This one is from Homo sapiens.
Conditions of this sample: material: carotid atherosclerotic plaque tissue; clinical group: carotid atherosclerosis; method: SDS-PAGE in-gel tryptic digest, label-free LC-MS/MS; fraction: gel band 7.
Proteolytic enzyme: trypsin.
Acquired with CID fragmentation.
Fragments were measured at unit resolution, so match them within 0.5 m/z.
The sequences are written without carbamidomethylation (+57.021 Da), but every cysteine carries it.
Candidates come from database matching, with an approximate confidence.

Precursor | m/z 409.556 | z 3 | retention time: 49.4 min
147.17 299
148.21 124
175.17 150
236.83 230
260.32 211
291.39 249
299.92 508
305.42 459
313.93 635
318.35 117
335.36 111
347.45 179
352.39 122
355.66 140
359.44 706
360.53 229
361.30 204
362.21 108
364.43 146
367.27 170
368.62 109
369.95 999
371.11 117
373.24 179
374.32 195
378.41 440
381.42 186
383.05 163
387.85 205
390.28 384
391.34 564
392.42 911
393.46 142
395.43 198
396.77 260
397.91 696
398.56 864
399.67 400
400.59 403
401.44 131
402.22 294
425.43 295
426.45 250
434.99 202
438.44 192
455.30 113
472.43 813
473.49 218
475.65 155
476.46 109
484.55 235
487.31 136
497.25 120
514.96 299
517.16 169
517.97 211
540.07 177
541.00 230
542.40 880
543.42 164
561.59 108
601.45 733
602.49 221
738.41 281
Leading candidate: FLPGGKM[Oxidation]GYLK - tentative; else FPEVELLSHR - doubtful
Another sequence also explains some of the peaks.
Peak assignments under the best match: 147.17 (y1), 236.83 (b5^2+), 260.32 (y2), 313.93 (y5^2+), 374.32 (b7^2+), 378.41 (y6^2+), 472.43 (b5), 473.49 (b5 isotope)